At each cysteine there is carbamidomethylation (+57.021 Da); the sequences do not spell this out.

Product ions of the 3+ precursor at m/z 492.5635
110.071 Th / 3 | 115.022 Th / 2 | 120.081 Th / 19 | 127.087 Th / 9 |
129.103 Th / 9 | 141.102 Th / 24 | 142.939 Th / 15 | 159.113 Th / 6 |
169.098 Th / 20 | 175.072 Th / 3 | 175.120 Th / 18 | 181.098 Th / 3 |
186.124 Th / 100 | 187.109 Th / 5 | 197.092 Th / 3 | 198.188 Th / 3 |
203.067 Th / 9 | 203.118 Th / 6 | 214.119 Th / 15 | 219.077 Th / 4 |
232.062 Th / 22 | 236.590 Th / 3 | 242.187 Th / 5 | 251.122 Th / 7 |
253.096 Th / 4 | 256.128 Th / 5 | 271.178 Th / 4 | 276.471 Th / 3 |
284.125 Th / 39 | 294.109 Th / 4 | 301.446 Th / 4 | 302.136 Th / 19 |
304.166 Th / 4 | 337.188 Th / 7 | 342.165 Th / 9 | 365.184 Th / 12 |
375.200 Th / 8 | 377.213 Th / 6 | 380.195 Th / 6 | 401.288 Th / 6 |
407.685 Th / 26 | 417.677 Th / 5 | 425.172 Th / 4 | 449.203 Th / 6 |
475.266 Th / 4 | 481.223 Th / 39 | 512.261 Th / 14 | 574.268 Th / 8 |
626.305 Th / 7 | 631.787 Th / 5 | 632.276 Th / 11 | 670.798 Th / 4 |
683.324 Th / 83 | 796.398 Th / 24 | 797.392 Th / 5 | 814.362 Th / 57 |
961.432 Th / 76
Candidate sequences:
#1 NVDSVFMGNHAER	99%
Modifications: none; Formula: C61H94N20O21S; Precursor error: +4.3 ppm; Bond coverage: 10 of 12; Observed mass: 1474.669 Da
Fragment assignments:
y1 +R	175.120
y2 +E	304.166
y3 +A	375.200
y4 +H	512.261
y5 +N	626.305
y6 +G	683.324
y6++	342.165
y7 +M	814.362
y7++	407.685
y8 +F	961.432
y8++	481.223
y10++ +SV	574.268
y11++ +D	631.787
b2 +NV	214.119
b2-NH3	197.092
a2	186.124
internal SV-CO	159.113
internal SV-H2O	169.098
internal DS-CO	175.072
internal SV	187.109
internal DS	203.067
internal VDS-H2O	284.125
internal VDS	302.136
internal DSVF	449.203
immonium H	110.071
immonium F	120.081

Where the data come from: Source species: Homo sapiens. Fragmentation: HCD.